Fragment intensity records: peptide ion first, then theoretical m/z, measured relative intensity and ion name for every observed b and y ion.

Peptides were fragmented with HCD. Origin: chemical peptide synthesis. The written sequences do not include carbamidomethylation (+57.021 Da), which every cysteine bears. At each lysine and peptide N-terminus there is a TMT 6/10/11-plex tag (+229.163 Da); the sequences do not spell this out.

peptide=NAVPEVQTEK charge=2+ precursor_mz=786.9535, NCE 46
344.213 / 100 = b1; 376.276 / 21 = y1; 415.250 / 93 = b2; 505.318 / 8 = y2; 514.319 / 27 = b3;
606.366 / 10 = y3; 734.425 / 4 = y4; 740.414 / 6 = b5; 833.493 / 3 = y5; 962.536 / 1 = y6;
1059.588 / 5 = y7

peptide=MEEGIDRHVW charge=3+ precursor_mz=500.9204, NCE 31
205.097 / 31 = y1; 299.166 / 2 = y4 2+; 304.166 / 8 = y2; 361.211 / 6 = b1; 441.733 / 4 = y7 2+;
490.253 / 18 = b2; 530.768 / 73 = b7 2+; 597.326 / 4 = y4; 599.298 / 100 = b8 2+; 619.296 / 14 = b3;
648.832 / 37 = b9 2+; 676.317 / 29 = b4; 712.353 / 20 = y5; 789.401 / 5 = b5; 825.437 / 4 = y6;
882.458 / 7 = y7; 904.428 / 15 = b6; 1060.529 / 8 = b7; 1197.588 / 2 = b8

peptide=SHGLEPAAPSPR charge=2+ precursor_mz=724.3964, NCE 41
175.119 / 56 = y1; 272.172 / 30 = y2; 317.202 / 48 = b1; 425.735 / 36 = b6 2+; 454.261 / 17 = b2;
456.257 / 22 = y4; 511.283 / 35 = b3; 624.367 / 37 = b4; 695.383 / 100 = y7; 753.409 / 59 = b5;
992.536 / 20 = b8; 994.532 / 45 = y10; 1131.591 / 29 = y11

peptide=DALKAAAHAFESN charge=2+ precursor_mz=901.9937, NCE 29
133.061 / 2 = y1; 220.093 / 4 = y2; 345.197 / 26 = b1; 416.234 / 7 = b2; 514.829 / 17 = b6 2+;
529.318 / 6 = b3; 550.347 / 37 = b7 2+; 618.877 / 100 = b8 2+; 654.395 / 84 = b9 2+; 704.300 / 9 = y6;
727.930 / 40 = b10 2+; 729.899 / 5 = y12 2+; 775.337 / 4 = y7; 792.451 / 58 = b11 2+; 835.967 / 22 = b12 2+;
846.374 / 3 = y8; 886.576 / 8 = b4; 917.411 / 2 = y9; 957.613 / 9 = b5; 1028.651 / 12 = b6;
1099.688 / 15 = b7; 1236.746 / 3 = b8; 1274.669 / 2 = y10; 1458.790 / 3 = y12

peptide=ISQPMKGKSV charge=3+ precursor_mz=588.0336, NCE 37
205.118 / 1 = y2; 343.254 / 57 = b1; 430.286 / 27 = b2; 488.831 / 12 = y5 2+; 554.352 / 4 = y6 2+;
558.345 / 56 = b3; 562.376 / 5 = y3; 572.352 / 21 = b6 2+; 600.862 / 5 = b7 2+; 602.878 / 100 = y7 2+;
619.398 / 28 = y4; 666.907 / 14 = y8 2+; 710.423 / 86 = y9 2+; 779.491 / 2 = b8 2+; 786.438 / 5 = b5;
976.656 / 5 = y5; 1107.696 / 2 = y6; 1204.749 / 8 = y7